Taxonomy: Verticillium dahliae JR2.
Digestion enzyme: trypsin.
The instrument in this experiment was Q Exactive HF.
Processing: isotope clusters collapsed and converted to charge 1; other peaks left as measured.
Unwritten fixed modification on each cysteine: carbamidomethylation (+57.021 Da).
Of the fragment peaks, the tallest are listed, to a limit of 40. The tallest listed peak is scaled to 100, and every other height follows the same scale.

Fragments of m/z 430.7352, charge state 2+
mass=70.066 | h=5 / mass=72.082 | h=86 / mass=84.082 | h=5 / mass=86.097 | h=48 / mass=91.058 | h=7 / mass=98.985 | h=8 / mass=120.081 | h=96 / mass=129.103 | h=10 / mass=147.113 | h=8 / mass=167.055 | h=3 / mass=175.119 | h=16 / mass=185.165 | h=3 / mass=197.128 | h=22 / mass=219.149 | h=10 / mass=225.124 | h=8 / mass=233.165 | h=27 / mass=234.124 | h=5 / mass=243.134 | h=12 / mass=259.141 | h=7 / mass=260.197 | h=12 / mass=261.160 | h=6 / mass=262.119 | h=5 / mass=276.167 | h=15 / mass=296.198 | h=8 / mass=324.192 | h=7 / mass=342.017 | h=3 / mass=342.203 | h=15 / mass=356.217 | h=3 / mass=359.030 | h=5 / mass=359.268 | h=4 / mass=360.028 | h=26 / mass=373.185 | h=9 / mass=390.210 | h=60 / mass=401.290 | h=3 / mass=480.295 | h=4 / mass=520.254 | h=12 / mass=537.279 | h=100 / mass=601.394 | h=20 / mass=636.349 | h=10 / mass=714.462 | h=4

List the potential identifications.
(-17.03)-QLVFNTR, probability 0.99

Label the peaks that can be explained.
175.119 (y1), 276.167 (y2), 390.210 (y3), 537.279 (y4), 636.349 (y5), 225.124 (b2), 324.192 (b3), 259.141 (y2-NH3), 373.185 (y3-NH3), 520.254 (y4-NH3), 197.128 (a2), 296.198 (a3), 234.124 (int. FN-CO), 262.119 (int. FN), 72.082 (immonium V), 86.097 (immonium L/I), 120.081 (immonium F)

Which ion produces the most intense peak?
The ion at m/z 537.279 is y4, corresponding to the last 4 residues (FNTR), charge 1+.